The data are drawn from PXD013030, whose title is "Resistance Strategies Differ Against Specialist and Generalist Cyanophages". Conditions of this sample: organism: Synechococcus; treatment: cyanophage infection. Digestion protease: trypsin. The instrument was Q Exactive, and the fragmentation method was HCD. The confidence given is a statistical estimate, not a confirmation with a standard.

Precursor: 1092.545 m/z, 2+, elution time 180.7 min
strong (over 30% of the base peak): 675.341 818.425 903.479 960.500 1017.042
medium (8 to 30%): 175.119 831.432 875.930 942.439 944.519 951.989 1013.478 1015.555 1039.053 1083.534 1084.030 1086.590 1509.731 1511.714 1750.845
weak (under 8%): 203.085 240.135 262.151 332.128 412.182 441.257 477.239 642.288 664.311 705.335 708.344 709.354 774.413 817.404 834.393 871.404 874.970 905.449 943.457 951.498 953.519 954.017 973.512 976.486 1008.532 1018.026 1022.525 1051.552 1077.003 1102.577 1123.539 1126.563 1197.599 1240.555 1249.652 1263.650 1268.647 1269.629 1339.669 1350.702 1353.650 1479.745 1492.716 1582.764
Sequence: C[+47.9847]LNGLRETYAALGVPTGSASR, 0.90
Modifications: trioxidation on C1
Formula: C90H150N28O33S
Calculated monoisotopic mass: 2183.0641 Da
Share of listed intensity explained: 72%
Bonds covered: 17 of 20
Observed mass: 2183.075 Da
Assignments: y1 (175.12) | y2 (262.15) | internal NGLR (441.26) | y5 (477.24) | y7 (675.34) | b6 (705.34) | y8 (774.41) | y16++ (818.43) | y9 (831.43) | y17++ (874.97) | y18++ (903.48) | y10 (944.52) | y19-H2O++ (951.50) | y19-NH3++ (951.99) | y19++ (960.50) | y20-NH3++ (1008.53) | y11 (1015.56) | y20++ (1017.04) | precursor-H2O++ (1083.53) | precursor-NH3++ (1084.03) | y12 (1086.59) | b11 (1240.56) | y13 (1249.65) | y14 (1350.70) | b12 (1353.65) | y15 (1479.75) | b14-NH3 (1492.72) | b14 (1509.73)